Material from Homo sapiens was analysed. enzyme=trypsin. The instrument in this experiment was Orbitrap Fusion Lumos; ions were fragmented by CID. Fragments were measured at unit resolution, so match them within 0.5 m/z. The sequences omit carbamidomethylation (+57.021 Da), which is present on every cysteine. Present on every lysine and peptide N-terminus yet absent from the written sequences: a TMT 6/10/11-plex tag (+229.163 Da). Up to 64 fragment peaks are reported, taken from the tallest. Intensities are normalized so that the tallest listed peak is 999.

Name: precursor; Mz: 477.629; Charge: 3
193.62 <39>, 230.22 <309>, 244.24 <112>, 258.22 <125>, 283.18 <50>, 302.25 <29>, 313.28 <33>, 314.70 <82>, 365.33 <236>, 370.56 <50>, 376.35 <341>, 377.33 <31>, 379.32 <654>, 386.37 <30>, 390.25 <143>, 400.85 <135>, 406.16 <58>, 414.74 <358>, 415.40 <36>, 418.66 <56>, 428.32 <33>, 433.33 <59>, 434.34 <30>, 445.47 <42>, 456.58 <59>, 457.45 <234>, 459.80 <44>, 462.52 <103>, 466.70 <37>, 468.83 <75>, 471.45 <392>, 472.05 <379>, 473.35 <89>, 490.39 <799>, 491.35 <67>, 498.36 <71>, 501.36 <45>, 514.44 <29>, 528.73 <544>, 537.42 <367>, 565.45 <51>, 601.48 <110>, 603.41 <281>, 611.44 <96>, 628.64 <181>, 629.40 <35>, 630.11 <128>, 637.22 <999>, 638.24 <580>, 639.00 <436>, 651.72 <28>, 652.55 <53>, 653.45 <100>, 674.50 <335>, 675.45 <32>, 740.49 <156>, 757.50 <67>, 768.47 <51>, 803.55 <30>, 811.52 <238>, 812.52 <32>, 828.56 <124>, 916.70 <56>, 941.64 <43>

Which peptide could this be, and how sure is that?
RELEALNK
Estimated confidence: 99%

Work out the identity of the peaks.
376.35 is y1; 490.39 is y2; 603.41 is y3; 302.25 is y3++; 674.50 is y4; 803.55 is y5; 916.70 is y6; 386.37 is b1; 258.22 is b2++; 314.70 is b3++; 757.50 is b4; 379.32 is b4++; 828.56 is b5; 414.74 is b5++; 941.64 is b6; 471.45 is b6++; 528.73 is b7++; 473.35 is y2-NH3; 498.36 is b2-NH3; 611.44 is b3-NH3; 740.49 is b4-NH3; 811.52 is b5-NH3; 462.52 is b6-H2O++; 377.33 is y1 13C; 491.35 is y2 13C; 675.45 is y4 13C; 812.52 is b5-NH3 13C

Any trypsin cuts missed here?
Yes, 1; the enzyme did not cut after R1.

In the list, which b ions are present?
b1, b2, b3, b4, b5, b6 and b7.